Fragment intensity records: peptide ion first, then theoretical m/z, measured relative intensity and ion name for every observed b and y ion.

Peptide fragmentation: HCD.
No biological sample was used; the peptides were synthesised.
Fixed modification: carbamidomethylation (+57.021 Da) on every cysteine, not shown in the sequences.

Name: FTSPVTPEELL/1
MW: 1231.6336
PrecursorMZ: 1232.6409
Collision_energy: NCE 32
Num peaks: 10
132.102 7 y1
245.186 6 y2
249.123 8 b2
336.155 5 b3
433.208 7 b4
532.277 7 b5
600.324 100 y5
633.324 13 b6
701.372 31 y6
897.493 10 y8

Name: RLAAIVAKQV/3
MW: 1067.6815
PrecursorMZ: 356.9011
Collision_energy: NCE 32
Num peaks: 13
118.086 8 y1
246.145 13 y2
270.192 4 b2
272.676 1 y5^2
341.230 24 b3
374.240 10 y3
412.267 100 b4
445.277 17 y4
525.351 38 b5
544.345 7 y5
624.419 3 b6
695.456 2 b7
823.551 3 b8

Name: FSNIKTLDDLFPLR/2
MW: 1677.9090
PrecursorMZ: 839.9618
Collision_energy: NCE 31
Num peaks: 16
175.119 10 y1
235.108 12 b2
288.203 5 y2
385.256 74 y3
532.324 24 y4
590.330 16 b5
609.348 6 y10^2
645.408 22 y5
691.377 9 b6
722.912 24 y12^2
760.435 22 y6
766.428 5 y13^2
875.462 32 y7
988.546 52 y8
1089.594 100 y9
1294.668 9 b11

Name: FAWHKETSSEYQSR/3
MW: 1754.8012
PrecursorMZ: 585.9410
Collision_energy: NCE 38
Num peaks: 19
175.119 20 y1
219.113 20 b2
262.151 26 y2
277.140 3 y4^2
385.177 2 y6^2
390.210 41 y3
405.192 2 b3
542.251 9 b4
553.273 100 y4
607.786 13 y10^2
676.315 40 y11^2
682.315 43 y5
769.348 67 y6
799.389 8 b6
804.874 6 y13^2
856.380 40 y7
957.427 34 y8
1086.470 55 y9
1214.565 40 y10

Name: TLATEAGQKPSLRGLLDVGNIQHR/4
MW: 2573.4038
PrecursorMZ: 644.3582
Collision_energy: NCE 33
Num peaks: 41
175.119 18 y1
215.139 55 b2
277.164 2 y4^2
286.176 11 b3
312.178 7 y2
334.185 3 y5^2
362.696 6 y6^2
387.224 2 b4
412.230 8 y7^2
440.236 19 y3
516.266 2 b5
553.320 10 y4
558.985 2 y15^3
587.304 1 b6
599.327 2 b12^2
601.683 3 y16^3
663.376 9 y18^3
667.363 9 y5
687.055 24 y19^3
689.389 1 y12^2
724.385 31 y6
730.070 17 y20^3
745.931 2 y13^2
763.752 41 y21^3
787.431 100 y22^3
789.447 2 y14^2
818.973 3 b16^2
823.453 19 y7
825.126 3 y23^3
837.974 84 y15^2
876.486 11 b17^2
902.021 23 y16^2
938.480 6 y8
954.531 1 b19^2
966.050 6 y17^2
994.561 18 y18^2
1011.553 5 b20^2
1030.080 14 y19^2
1051.564 2 y9
1094.601 7 y20^2
1221.670 2 y11

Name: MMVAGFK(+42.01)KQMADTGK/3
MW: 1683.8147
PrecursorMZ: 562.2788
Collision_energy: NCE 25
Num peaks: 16
204.134 1 y2
263.088 21 b2
305.182 5 y3
362.157 6 b3
420.209 1 y4
433.194 1 b4
491.246 2 y5
524.776 2 y9^2
598.311 3 y10^2
622.286 2 y6
626.821 23 y11^2
662.340 51 y12^2
711.874 100 y13^2
750.345 2 y7
777.394 37 y14^2
878.440 2 y8

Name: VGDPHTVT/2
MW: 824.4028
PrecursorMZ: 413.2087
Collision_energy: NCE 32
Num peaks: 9
110.071 21 H immonium
120.066 17 y1
157.097 44 b2
272.124 13 b3
304.145 15 b6^2
457.241 23 y4
554.293 100 y5
607.283 28 b6
726.342 31 y7

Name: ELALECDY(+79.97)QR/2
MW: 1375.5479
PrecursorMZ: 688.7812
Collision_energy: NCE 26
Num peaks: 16
175.119 29 y1
243.134 56 b2
303.178 5 y2
314.171 54 b3
427.255 11 b4
475.657 14 y6^2
532.199 33 y7^2
546.207 17 y3
556.298 6 b5
567.718 38 y8^2
624.260 4 y9^2
661.234 24 y4
821.265 100 y5
950.307 95 y6
1063.391 53 y7
1134.429 60 y8

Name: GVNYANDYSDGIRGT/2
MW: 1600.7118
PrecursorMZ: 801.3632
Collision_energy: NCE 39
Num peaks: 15
136.074 32 Y immonium
157.097 26 b2
271.140 34 b3
333.188 8 y3
434.203 2 b4
446.272 4 y4
503.294 100 y5
618.321 25 y6
705.353 22 y7
868.416 24 y8
983.443 8 y9
1097.486 11 y10
1168.523 13 y11
1331.586 3 y12
1445.629 1 y13